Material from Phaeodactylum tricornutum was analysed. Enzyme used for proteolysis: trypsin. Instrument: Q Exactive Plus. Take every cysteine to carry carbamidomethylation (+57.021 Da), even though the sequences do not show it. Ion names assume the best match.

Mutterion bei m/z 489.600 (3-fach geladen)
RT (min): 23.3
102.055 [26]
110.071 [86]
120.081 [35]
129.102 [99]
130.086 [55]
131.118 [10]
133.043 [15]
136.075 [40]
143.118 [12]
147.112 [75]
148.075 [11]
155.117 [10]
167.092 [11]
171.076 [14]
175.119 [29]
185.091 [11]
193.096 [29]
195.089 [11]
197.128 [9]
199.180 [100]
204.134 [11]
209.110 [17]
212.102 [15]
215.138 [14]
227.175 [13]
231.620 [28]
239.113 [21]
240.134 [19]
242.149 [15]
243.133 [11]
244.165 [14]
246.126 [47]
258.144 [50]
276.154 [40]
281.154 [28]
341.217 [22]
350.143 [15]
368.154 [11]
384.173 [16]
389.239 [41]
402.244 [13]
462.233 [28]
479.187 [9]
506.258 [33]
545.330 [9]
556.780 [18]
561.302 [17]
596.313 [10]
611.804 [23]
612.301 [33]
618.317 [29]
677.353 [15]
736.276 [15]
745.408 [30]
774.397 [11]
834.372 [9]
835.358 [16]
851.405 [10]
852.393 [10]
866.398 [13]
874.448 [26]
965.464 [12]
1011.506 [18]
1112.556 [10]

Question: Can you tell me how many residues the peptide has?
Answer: A total of 13 residues.

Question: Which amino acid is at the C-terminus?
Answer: Lysine [K].

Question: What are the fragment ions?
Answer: 102.055 (Imm-E) | 110.071 (Imm-H) | 129.102 (y1-18) | 130.086 (y1-17) | 147.112 (y1) | 199.180 (a2) | 215.138 (int(LE-28)) | 227.175 (b2) | 239.113 (int(TH)) | 242.149 (int(IQ)) | 243.133 (int(LE)) | 258.144 (y2-18) | 276.154 (y2) | 350.143 (int(THE-18)) | 368.154 (int(THE)) | 389.239 (y3) | 506.258 (y9^2) | 556.780 (y10^2) | 611.804 (y11-18^2) | 612.301 (y11-17^2) | 677.353 (y12^2) | 745.408 (y7) | 874.448 (y8) | 1011.506 (y9) | 1112.556 (y10)

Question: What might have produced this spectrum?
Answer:
1) IIQTHEGAEVLEK [0.99]

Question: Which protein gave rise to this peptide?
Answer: phosphoenolpyruvate carboxylase (ptpepc2, F1SXA2), residues 103 to 115.

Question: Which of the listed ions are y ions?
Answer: y1, y2, y3, y7, y8, y9, y10 and y12.

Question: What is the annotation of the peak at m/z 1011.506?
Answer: The ion observed at m/z 1011.506 is y9. It represents the last 9 residues (HEGAEVLEK), charge 1+.

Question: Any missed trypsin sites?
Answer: Zero missed sites.